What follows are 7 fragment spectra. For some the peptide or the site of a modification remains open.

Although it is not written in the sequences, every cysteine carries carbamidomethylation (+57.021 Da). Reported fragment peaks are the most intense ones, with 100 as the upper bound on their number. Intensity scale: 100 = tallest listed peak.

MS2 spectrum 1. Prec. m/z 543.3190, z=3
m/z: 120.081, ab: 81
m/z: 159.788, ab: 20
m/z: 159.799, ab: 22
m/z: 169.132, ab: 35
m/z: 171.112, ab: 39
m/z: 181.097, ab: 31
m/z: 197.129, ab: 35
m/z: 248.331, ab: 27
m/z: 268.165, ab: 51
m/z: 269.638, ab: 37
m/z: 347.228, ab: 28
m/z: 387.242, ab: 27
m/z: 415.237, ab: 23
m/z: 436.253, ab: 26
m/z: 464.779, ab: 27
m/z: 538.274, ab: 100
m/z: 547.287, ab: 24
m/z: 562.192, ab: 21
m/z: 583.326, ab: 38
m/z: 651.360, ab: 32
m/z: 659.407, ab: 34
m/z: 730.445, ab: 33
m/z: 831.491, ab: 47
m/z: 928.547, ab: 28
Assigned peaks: 347.23 [y3], 659.41 [y7], 730.45 [y8], 831.49 [y9], 928.55 [y10], 464.78 [y10 2+], 197.13 [b2], 268.17 [b3], 415.24 [b4], 583.33 [b6-H2O], 169.13 [a2], 171.11 [internal VA], 120.08 [F immonium]
Rank 1: PVAFSVVPTAAAAVSLK
Estimated probability: 90%
Mods: none
Matched intensity: 58%
Bonds covered: 8 of 16
Order taken from the database: P1-V2, S5-V7, A11-V14, S15-K17

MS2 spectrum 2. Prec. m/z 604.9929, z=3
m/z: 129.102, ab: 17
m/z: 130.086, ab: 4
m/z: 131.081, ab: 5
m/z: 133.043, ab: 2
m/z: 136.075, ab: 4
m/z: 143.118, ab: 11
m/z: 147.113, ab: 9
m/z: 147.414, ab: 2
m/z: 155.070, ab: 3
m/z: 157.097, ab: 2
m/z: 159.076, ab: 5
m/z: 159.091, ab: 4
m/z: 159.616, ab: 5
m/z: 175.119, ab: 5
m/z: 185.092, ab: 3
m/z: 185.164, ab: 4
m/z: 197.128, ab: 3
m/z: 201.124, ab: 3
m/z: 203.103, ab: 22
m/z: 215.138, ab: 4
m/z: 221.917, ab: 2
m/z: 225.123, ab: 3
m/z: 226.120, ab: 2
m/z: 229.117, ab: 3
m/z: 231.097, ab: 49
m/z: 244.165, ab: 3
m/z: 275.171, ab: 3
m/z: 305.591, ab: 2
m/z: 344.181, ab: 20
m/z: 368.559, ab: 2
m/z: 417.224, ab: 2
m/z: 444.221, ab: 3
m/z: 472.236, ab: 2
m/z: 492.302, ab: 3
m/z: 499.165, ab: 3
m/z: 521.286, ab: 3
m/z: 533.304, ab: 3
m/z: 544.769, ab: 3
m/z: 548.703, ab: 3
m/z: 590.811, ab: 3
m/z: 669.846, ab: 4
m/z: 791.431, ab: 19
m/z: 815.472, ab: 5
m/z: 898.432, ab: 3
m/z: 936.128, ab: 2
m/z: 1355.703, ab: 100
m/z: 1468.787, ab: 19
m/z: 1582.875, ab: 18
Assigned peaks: 147.11 [y1], 244.17 [y2], 1355.70 [y13], 1582.88 [y15], 231.10 [b2], 129.10 [y1-H2O], 130.09 [y1-NH3], 669.85 [y13-NH3 2+], 203.10 [a2], 201.12 [internal EV-CO], 229.12 [internal EV], 133.04 [C(cam) immonium]
Rank 1: TEVKSCKVNAANLPGPK
Estimated probability: 60%
Competing matches: TELLPGDRDNLAIQTR picked at isotope +1, probability 20%

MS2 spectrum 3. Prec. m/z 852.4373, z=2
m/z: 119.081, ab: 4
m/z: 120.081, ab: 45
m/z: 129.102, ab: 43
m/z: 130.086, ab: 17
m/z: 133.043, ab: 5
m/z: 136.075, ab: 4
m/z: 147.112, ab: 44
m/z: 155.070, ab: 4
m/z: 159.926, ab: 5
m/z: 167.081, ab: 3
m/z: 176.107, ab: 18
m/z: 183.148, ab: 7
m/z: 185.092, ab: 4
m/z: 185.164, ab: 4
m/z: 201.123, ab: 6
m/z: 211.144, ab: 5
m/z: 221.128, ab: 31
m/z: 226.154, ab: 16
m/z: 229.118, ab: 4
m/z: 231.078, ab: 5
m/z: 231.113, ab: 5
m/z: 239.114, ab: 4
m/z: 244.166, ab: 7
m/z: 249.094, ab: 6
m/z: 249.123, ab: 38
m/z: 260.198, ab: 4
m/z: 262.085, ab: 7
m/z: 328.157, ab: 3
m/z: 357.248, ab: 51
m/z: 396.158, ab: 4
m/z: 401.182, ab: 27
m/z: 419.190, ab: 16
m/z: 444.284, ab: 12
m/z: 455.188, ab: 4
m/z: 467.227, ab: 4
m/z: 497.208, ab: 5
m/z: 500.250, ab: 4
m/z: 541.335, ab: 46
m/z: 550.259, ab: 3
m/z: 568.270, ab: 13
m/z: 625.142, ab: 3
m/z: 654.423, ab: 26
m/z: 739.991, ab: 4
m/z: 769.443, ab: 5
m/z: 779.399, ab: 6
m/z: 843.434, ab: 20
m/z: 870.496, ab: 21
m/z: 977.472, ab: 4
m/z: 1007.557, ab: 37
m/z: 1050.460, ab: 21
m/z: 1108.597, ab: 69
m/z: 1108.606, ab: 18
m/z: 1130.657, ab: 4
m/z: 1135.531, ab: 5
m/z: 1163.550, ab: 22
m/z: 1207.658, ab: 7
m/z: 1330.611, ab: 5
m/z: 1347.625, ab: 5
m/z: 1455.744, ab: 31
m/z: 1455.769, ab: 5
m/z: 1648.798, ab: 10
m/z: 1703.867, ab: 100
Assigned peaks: 147.11 [y1], 1050.46 [y8], 1163.55 [y9], 541.34 [b5], 654.42 [b6], 870.50 [b8], 779.40 [b13 2+], 129.10 [y1-H2O], 130.09 [y1-NH3], 843.43 [parent-H2O 2+], 1703.87 [parent], 136.08 [Y immonium]
Rank 1: KNAKVITDYYVDM[Oxidation]K
Estimated probability: 90%
Mods: oxidation on M13
Matched intensity: 38%
Bonds covered: 4 of 13
Species: Homo sapiens
Order taken from the database: K1-V5, T7-D8, Y9-M13

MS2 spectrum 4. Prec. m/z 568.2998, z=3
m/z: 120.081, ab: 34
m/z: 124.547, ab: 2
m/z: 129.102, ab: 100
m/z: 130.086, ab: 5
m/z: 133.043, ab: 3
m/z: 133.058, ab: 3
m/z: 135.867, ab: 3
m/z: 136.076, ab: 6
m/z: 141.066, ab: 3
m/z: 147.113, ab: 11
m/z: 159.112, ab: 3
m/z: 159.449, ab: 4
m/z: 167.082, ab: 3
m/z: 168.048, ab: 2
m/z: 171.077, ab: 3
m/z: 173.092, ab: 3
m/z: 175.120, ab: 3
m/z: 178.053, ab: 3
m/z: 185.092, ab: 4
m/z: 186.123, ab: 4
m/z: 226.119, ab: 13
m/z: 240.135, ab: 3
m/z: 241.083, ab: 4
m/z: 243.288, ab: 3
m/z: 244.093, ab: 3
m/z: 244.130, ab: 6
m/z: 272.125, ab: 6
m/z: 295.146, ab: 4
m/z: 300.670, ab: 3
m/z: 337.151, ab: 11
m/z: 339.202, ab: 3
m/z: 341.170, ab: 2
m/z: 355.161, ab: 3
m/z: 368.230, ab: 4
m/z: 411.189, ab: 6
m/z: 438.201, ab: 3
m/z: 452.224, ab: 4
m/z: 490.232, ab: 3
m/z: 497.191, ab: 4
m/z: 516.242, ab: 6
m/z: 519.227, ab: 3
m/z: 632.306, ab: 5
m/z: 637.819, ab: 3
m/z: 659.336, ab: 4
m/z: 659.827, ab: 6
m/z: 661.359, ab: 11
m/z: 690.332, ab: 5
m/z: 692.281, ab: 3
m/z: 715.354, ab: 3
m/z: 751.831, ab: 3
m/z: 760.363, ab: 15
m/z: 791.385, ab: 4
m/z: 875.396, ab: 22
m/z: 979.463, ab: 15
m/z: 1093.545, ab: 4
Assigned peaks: 175.12 [y1], 452.22 [y3], 295.15 [y4 2+], 690.33 [y5], 791.39 [y6], 979.46 [y8], 490.23 [y8 2+], 659.34 [y11 2+], 129.10 [b2 2+], 337.15 [y5-NH3 2+], 875.40 [y7-NH3], 438.20 [y7-NH3 2+], 368.23 [b3-H2O], 226.12 [internal PQ], 339.20 [internal PQI], 355.16 [internal EPQ], 136.08 [Y immonium]
Rank 1: KKEPQISTTTHYNR
Estimated probability: 99%
Mods: none
Matched intensity: 52%
Bonds covered: 8 of 13
Species: Homo sapiens
Order taken from the database: P4-I6, S7-T8, Y12-N13

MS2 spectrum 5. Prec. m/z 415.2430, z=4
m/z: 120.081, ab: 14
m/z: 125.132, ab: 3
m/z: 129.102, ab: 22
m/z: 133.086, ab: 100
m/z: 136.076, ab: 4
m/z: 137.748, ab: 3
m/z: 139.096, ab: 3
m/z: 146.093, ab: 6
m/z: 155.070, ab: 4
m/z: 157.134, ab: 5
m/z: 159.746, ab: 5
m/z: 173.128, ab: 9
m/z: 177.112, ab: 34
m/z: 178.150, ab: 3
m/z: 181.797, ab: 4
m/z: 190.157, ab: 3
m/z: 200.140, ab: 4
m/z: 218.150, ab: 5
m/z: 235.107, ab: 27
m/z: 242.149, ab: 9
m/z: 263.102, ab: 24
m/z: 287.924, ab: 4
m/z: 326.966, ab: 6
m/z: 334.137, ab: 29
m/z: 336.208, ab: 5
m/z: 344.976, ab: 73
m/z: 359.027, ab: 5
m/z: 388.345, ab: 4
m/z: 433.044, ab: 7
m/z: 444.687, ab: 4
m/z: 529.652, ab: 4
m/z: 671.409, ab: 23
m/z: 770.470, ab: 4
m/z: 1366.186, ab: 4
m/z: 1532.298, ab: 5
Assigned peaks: 218.15 [y2], 671.41 [y6], 336.21 [y6 2+], 770.47 [y7], 263.10 [b2], 334.14 [b3], 129.10 [y1-H2O], 200.14 [y2-H2O], 235.11 [a2], 120.08 [F immonium]
Rank 1: DFALLSLQVPLKDAK
Estimated probability: 90%
Mods: none
Matched intensity: 33%
Bonds covered: 5 of 14
Order taken from the database: D1-F2, L4-Q8, P10-D13, A14-K15

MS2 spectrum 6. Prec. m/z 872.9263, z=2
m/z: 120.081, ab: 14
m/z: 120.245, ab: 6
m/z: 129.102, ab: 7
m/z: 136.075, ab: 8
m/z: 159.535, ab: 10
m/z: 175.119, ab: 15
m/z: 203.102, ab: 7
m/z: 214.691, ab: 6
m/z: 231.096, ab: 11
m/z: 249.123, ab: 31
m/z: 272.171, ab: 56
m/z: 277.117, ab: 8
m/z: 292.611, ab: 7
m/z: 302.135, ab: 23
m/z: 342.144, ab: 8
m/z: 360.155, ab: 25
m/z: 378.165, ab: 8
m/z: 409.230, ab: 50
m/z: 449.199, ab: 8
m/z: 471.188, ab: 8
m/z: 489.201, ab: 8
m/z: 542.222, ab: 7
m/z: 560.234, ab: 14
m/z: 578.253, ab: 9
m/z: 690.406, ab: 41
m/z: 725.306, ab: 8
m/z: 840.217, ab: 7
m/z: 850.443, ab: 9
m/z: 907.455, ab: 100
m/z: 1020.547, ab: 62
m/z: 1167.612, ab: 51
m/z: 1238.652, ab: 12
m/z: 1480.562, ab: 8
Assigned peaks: 175.12 [y1], 272.17 [y2], 409.23 [y3], 690.41 [y6], 850.44 [y7], 907.46 [y8], 1020.55 [y9], 1167.61 [y10], 1238.65 [y11], 277.12 [b2], 378.17 [b3], 578.25 [b5], 725.31 [b6], 360.16 [b3-H2O], 489.20 [b4-H2O], 560.23 [b5-H2O], 249.12 [a2], 203.10 [internal TE-CO], 231.10 [internal TE], 302.14 [internal TEA], 120.08 [F immonium]
Rank 1: EFTEAFLGCPAIHPR
Estimated probability: 99%
Mods: only the fixed ones
Matched intensity: 86%
Bonds covered: 11 of 14
Species: Homo sapiens
Order taken from the database: E1-F2, P10-I12

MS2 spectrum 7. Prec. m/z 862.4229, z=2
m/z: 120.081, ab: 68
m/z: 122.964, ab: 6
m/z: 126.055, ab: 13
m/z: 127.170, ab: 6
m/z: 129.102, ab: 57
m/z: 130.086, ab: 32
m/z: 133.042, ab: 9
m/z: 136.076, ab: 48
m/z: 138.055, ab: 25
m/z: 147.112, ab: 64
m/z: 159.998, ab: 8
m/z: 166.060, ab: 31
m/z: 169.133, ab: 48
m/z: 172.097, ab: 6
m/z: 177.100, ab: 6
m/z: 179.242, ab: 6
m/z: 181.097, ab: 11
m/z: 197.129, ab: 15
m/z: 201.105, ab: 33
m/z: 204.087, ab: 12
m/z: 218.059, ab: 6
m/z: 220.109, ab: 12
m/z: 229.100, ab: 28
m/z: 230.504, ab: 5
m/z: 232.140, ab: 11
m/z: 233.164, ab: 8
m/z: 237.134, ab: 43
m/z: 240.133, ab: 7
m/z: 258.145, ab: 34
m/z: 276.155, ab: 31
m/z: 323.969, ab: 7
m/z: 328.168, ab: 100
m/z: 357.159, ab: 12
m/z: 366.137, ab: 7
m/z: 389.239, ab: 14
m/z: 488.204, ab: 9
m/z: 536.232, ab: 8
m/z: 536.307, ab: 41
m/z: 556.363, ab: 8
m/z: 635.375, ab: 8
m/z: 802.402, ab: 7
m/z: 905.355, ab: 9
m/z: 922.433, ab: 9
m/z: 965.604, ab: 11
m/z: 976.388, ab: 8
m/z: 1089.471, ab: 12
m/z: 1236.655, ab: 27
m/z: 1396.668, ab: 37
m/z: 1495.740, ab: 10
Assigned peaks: 147.11 [y1], 276.16 [y2], 389.24 [y3], 536.31 [y4], 635.38 [y5], 1236.66 [y12], 1396.67 [y13], 1495.74 [y14], 229.10 [b2], 328.17 [b3], 488.20 [b4], 905.36 [b9], 976.39 [b10], 1089.47 [b11], 129.10 [y1-H2O], 130.09 [y1-NH3], 258.15 [y2-H2O], 201.11 [a2], 169.13 [internal PV-CO], 197.13 [internal PV], 218.06 [internal CG], 357.16 [internal PVC], 120.08 [F immonium], 133.04 [C(cam) immonium]
Rank 1: MPVCGSTGDALVFIEK
Estimated probability: 98%
Mods: only the fixed ones
Matched intensity: 69%
Bonds covered: 10 of 15
Species: Homo sapiens
Order taken from the database: M1-P2, G5-D9

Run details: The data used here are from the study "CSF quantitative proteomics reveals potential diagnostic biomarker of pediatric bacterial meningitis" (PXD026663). The sample analysed here came from Homo sapiens. Cleaved with trypsin. Mass spectrometer used: Q Exactive. The peak lists were processed by MaxQuant, which moves fragments of known charge to their 1+ m/z.